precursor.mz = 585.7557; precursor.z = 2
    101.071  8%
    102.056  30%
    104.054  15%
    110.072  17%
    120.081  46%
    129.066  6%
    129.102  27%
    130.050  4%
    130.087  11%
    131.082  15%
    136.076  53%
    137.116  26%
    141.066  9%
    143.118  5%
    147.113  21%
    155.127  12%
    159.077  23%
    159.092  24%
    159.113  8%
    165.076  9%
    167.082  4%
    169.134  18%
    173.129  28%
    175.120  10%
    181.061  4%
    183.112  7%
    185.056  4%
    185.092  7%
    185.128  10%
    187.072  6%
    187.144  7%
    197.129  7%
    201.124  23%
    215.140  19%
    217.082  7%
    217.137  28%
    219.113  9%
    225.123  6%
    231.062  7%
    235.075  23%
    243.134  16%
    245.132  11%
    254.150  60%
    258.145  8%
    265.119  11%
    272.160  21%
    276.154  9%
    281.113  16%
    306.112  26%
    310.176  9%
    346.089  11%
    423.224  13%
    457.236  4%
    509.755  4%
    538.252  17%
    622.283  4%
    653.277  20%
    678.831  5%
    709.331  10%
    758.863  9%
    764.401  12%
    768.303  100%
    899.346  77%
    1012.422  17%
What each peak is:
* 147.113 = y1+ +K
* 276.154 = y2+ +E
* 423.224 = y3+ +F
* 538.252 = y4+ +D
* 653.277 = y5+ +D
* 768.303 = y6+ +N[Deamidated]
* 899.346 = y7+ +M
* 1012.422 = y8+ +L
* 159.077 = b2+ +AS
* 272.160 = b3+ +L
* 129.102 = y1-H2O+
* 130.087 = y1-NH3+
* 258.145 = y2-H2O+
* 141.066 = b2-H2O+
* 254.150 = b3-H2O+
* 131.082 = a2+
* 173.129 = int SL-CO
* 183.112 = int SL-H2O
* 201.124 = int SL
* 217.137 = int LM-CO
* 231.062 = int N[Deamidated]D
* 245.132 = int LM
* 346.089 = int N[Deamidated]DD
* 102.056 = imm E
* 104.054 = imm M
* 120.081 = imm F
Sequence: ASLMN[Deamidated]DDFEK, high
PTMs: deamidation on N5
Elemental formula: C49H75N11O20S
Bonds covered: 8 of 9
Protein match: Protein kinase C and casein kinase substrate in neurons protein 2 (PACSIN2, Q9UNF0)
Residues: 102-111
Organism: Homo sapiens
Measured neutral mass: 1169.497 Da
Order taken from the database: A1-S2

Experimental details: Material from Homo sapiens was analysed. Sample details: material: FFPE prostate tissue; extract: whole cell protein extract; method: super-SILAC spike-in, SAX fractionation, Q Exactive. Proteins were cut into peptides with trypsin. Fragmented by HCD.